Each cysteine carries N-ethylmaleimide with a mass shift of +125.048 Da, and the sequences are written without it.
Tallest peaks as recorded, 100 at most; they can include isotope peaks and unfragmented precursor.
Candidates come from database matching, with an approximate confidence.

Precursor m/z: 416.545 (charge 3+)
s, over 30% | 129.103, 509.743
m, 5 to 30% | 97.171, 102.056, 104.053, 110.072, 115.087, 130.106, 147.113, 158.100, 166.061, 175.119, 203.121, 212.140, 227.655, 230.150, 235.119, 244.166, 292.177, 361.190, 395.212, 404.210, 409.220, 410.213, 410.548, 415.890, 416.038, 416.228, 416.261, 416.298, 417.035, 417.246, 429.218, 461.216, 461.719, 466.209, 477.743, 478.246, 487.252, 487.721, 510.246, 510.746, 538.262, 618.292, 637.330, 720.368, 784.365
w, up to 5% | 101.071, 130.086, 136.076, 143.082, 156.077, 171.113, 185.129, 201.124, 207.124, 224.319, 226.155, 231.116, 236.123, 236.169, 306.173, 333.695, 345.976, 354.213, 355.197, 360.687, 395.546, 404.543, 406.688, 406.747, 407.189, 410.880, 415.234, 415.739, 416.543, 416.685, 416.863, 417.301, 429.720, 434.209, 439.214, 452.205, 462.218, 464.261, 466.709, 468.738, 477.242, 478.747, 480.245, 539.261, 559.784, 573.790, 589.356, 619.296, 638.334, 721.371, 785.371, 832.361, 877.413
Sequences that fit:
  TKPHM(ox)VESFR: 0.99
Modified residues: oxidation on M5
Formula: C54H86N16O16S
Calculated monoisotopic mass: 1246.6128 Da
Backbone bonds with an ion: 8 of 9
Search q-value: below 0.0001
Fragment ions: 509.743 (y8++), 510.246 (int. KPHM(ox)), 477.743 (y8-CH4SO++), 104.053 (imm. M), 461.216 (y7++), 175.119 (y1), 478.246 (y8-CH4SO++ M+1), 720.368 (y6-CH4SO), 429.218 (y7-CH4SO++), 110.072 (imm. H), 395.212 (precursor-CH4SO+++), 461.719 (y7++ M+1), 784.365 (y6), 409.220 (y3), 538.262 (y4), 637.330 (y5), 102.056 (imm. E), 212.140 (b2-H2O), 230.150 (b2), 416.543 (precursor+++), 785.371 (y6 M+1), 539.261 (y4 M+1), 395.546 (precursor-CH4SO+++ M+1), 429.720 (y7-CH4SO++ M+1), 638.334 (y5 M+1), 721.371 (y6-CH4SO M+1), 462.218 (y7++ M+2), 478.747 (y8-CH4SO++ M+2), 573.790 (y9++), 464.261 (b4)

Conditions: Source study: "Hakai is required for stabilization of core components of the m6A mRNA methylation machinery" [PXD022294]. This one is from Drosophila melanogaster. Sample details: strain: S2R+; material: cells; genotype: control knockdown (lacZ dsRNA). The digesting enzyme was trypsin. Spectra were acquired by HCD fragmentation; the instrument was Q Exactive Plus.